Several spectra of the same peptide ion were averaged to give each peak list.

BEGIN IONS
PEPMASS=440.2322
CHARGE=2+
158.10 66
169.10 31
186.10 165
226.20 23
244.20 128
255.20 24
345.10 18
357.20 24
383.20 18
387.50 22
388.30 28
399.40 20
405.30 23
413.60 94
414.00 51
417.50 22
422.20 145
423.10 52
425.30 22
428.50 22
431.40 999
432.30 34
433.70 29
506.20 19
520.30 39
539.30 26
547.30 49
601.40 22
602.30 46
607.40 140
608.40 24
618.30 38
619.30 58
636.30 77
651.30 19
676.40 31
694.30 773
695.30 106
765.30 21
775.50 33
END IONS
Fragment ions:
mz,ion
244.20,y(2) +PK
357.20,y(3) +I
520.30,y(4) +Y
607.40,y(5) +S
694.30,y(6) +S
186.10,b(2) +NA
636.30,b(6)
226.20,y(2)-H2O
676.40,y(6)-H2O
169.10,b(2)-NH3
255.20,b(3)-H2O
506.20,b(5)-NH3
618.30,b(6)-H2O
619.30,b(6)-NH3
158.10,a(2)
431.40,precursor-H2O++
695.30,y(6) iso1
Best hit: NASSYIPK
Match probability: 99%
Modified residues: none
Elemental formula: C39H62N10O13
Theoretical neutral mass: 878.4498 Da
Bond coverage: 5 of 7
Protein: Histidinol dehydrogenase (his2, Q9P777)
Location: 343-350
Order taken from the database: N1-A2, P7-K8

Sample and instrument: Organism(s): Schizosaccharomyces pombe. The peptide ions were fragmented by CID. The fragment scans are low resolution (about ±0.5 m/z).